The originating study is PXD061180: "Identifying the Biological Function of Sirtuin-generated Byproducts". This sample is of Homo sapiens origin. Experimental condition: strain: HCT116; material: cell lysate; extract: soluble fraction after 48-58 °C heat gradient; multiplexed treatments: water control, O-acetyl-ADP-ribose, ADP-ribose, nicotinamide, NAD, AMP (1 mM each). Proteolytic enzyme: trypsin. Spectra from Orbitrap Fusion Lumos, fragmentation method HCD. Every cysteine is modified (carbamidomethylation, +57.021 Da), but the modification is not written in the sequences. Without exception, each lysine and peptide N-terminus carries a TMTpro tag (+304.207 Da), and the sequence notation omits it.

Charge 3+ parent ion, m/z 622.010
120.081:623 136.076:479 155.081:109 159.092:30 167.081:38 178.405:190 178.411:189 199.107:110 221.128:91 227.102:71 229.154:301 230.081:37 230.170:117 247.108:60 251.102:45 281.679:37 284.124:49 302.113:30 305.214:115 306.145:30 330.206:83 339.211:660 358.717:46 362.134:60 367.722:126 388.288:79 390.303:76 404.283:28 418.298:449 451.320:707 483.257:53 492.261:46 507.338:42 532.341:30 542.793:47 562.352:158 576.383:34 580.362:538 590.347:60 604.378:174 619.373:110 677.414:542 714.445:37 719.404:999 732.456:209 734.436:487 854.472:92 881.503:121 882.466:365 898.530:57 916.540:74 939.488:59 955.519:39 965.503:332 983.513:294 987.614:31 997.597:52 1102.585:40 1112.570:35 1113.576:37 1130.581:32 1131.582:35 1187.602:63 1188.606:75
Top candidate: LWDYTFGPEK [99%]
Calculated monoisotopic mass: 1863.0064 Da
Share of listed intensity explained: 80%
Backbone bonds with an ion: 9 of 9
Protein match: Actin-related protein 2 (ACTR2, P61160)
Location: 88-97
Protein's organism: Homo sapiens
Order not fixed by the main ion series: none
Ion assignments:
719.404 b3
451.320 y1
339.211 y3 2+
120.081 Imm-F
677.414 y3
580.362 y2
734.436 y4
136.076 Imm-Y
418.298 b1
882.466 b4
965.503 b5-H2O
983.513 b5
604.378 b2
562.352 y2-H2O
367.722 y4 2+
881.503 y5
305.214 whole tag
199.107 internal-PE-CO
155.081 internal-GP
854.472 a4
330.206 y3-H2O 2+
390.303 a1
1188.606 b7 isotope
227.102 internal-PE
1187.602 b7
284.124 internal-GPE
358.717 y4-H2O 2+
1102.585 a6
955.519 a5
1113.576 b6-H2O isotope
281.679 y2-H2O 2+
1112.570 b6-H2O
1131.582 b6 isotope
576.383 a2
1130.581 b6
302.113 internal-WD
306.145 internal-TFG
159.092 Imm-W